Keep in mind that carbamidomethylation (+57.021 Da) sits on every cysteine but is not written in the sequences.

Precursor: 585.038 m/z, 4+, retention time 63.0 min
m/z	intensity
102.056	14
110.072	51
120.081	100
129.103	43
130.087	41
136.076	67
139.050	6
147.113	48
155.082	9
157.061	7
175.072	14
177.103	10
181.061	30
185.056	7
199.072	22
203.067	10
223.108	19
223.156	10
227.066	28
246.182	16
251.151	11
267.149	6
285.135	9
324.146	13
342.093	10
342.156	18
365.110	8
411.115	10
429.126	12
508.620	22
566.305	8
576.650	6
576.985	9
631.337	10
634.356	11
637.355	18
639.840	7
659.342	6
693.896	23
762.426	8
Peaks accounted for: immonium F (120.081) | immonium Y (136.076) | immonium H (110.072) | y(1) (147.113) | y(1)-18 (129.103) | y(1)-17 (130.087) | b(2)-18 (227.066) | y(13)^2 (693.896) | y(14)^3 (508.620) | y(12)^2 (637.355) | internal GFH (342.156) | y(2) (246.182) | a(1) (102.056) | internal DS-28 (175.072) | b(4)-18 (429.126) | internal HL (251.151) | y(6) (634.356) | b(3)-18 (342.093) | internal HL-28 (223.156) | internal DS (203.067) | y(16)^3 isotope (576.985) | internal FH (285.135) | internal PG (155.082) | internal DS-18 (185.056) | y(16)^3 (576.650)
Candidates, best first:
1. EDDSYGFHLNAIRGQPGSFVK (prob. 90%)
Mods: none
Chemical formula: C104H153N29O33
Calculated monoisotopic mass: 2336.1186 Da
Share of listed intensity explained: 78%
Bonds covered: 7 of 20
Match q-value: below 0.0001
Neutral mass: 2336.123 Da

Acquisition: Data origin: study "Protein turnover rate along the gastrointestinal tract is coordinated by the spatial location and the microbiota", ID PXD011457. Organism of origin: Mus musculus. Experimental condition: fraction: SAX fraction pH 3. The protease used was trypsin. Fragmented using HCD.